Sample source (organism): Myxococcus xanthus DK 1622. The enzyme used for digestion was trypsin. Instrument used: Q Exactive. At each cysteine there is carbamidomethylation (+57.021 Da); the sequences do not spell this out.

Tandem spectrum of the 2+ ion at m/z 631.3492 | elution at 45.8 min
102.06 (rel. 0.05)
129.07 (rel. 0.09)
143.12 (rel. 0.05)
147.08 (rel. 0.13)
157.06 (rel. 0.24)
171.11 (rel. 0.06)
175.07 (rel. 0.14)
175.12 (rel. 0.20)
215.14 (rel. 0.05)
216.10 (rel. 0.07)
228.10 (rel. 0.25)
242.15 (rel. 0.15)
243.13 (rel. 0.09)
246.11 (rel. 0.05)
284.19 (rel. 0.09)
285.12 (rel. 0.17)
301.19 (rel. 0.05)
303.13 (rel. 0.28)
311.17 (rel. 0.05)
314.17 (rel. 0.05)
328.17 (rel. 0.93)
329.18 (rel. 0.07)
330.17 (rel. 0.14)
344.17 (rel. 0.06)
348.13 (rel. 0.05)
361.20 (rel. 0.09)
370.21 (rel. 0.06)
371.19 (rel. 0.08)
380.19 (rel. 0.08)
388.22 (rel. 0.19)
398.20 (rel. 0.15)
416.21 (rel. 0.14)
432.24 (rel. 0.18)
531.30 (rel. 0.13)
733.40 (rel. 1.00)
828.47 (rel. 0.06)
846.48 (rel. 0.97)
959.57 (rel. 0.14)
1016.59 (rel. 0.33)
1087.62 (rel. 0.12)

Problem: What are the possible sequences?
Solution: SSAGLLTTVAWR
Certainty: 99%
Alternatives: none

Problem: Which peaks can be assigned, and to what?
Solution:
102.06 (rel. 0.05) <?>
129.07 (rel. 0.09) <internal AG>
143.12 (rel. 0.05) <internal GL-CO>
147.08 (rel. 0.13) <a2>
157.06 (rel. 0.24) <b2-H2O>
171.11 (rel. 0.06) <internal GL>
175.07 (rel. 0.14) <b2>
175.12 (rel. 0.20) <y1>
215.14 (rel. 0.05) <internal LT>
216.10 (rel. 0.07) <internal SAG>
228.10 (rel. 0.25) <b3-H2O>
242.15 (rel. 0.15) <internal AGL>
243.13 (rel. 0.09) <?>
246.11 (rel. 0.05) <b3>
284.19 (rel. 0.09) <?>
285.12 (rel. 0.17) <b4-H2O>
301.19 (rel. 0.05) <?>
303.13 (rel. 0.28) <b4>
311.17 (rel. 0.05) <?>
314.17 (rel. 0.05) <?>
328.17 (rel. 0.93) <?>
329.18 (rel. 0.07) <?>
330.17 (rel. 0.14) <?>
344.17 (rel. 0.06) <y2-NH3>
348.13 (rel. 0.05) <?>
361.20 (rel. 0.09) <y2>
370.21 (rel. 0.06) <?>
371.19 (rel. 0.08) <?>
380.19 (rel. 0.08) <?>
388.22 (rel. 0.19) <a5>
398.20 (rel. 0.15) <b5-H2O>
416.21 (rel. 0.14) <b5>
432.24 (rel. 0.18) <y3>
531.30 (rel. 0.13) <y4>
733.40 (rel. 1.00) <y6>
828.47 (rel. 0.06) <y7-H2O>
846.48 (rel. 0.97) <y7>
959.57 (rel. 0.14) <y8>
1016.59 (rel. 0.33) <y9>
1087.62 (rel. 0.12) <y10>